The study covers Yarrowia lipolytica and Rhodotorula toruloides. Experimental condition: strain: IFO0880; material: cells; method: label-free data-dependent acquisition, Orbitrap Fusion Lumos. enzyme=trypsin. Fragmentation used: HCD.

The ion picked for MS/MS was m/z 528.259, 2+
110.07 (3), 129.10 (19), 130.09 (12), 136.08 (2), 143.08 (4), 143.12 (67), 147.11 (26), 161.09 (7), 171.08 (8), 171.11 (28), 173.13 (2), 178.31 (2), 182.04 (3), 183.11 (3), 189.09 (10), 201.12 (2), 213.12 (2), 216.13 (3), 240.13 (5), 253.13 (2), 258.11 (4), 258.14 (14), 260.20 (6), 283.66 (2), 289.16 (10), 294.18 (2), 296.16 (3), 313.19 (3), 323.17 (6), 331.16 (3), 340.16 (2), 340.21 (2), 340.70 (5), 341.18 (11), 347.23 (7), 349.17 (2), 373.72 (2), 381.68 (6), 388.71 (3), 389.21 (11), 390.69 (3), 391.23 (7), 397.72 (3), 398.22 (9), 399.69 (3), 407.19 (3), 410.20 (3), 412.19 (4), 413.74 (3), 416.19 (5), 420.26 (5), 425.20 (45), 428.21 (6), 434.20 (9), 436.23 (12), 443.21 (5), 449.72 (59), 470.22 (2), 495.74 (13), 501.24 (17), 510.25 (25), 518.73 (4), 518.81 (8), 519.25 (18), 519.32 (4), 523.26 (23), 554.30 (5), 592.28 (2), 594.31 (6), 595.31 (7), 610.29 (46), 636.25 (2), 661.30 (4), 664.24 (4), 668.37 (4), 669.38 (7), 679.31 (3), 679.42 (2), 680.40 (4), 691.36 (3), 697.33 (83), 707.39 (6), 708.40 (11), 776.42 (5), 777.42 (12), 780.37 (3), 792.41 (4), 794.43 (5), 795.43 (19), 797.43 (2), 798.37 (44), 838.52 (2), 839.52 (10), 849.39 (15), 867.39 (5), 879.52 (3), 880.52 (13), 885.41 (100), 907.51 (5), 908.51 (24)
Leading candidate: GLSTSSSFGGR (prob. 0.99)
Bond coverage: 7 of 10
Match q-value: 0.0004
Neutral mass: 1054.503 Da
Assigned peaks:
ion	m/z
a2	143.12
internal-ST-CO	161.09
internal-ST-H2O	171.08
b2	171.11
internal-LS-CO	173.13
internal-LS-H2O	183.11
internal-ST	189.09
internal-LS	201.12
b3-H2O	240.13
y5-H2O++	253.13
b3	258.14
y3	289.16
y7-H2O++	340.16
b4-H2O	341.18
y7++	349.17
y8-H2O++	390.69
y8++	399.69
b5-H2O	428.21
y9-H2O++	434.20
y4	436.23
y9++	443.21
p-H2O++	519.25
y5	523.26
y6-H2O	592.28
y6	610.29
y7	697.33
y8	798.37
y9-H2O	867.39
y9	885.41